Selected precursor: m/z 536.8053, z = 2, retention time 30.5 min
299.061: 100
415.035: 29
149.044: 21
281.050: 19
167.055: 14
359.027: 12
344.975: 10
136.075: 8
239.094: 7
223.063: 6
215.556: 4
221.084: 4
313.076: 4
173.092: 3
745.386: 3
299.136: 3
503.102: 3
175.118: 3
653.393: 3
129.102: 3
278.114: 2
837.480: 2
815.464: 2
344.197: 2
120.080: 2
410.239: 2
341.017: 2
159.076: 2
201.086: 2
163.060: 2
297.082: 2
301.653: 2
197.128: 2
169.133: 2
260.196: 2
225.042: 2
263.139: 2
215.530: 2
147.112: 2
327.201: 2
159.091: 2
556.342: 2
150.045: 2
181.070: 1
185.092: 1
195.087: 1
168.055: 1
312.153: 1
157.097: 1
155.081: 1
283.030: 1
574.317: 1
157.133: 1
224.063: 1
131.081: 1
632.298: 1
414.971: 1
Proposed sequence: SAVGALEGQLK (65%)
Observed mass: 1071.596 Da
Interpreted peaks: 147.112 = y(1) +K; 260.196 = y(2) +L; 574.317 = y(5) +EGQ; 815.464 = y(8) +GAL; 159.076 = b(2) +SA; 129.102 = y(1)-18; 131.081 = a(2)

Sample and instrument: The sample originates from Mus musculus. The sample was digested using trypsin. Fragmentation by HCD; spectra measured on Q Exactive HF.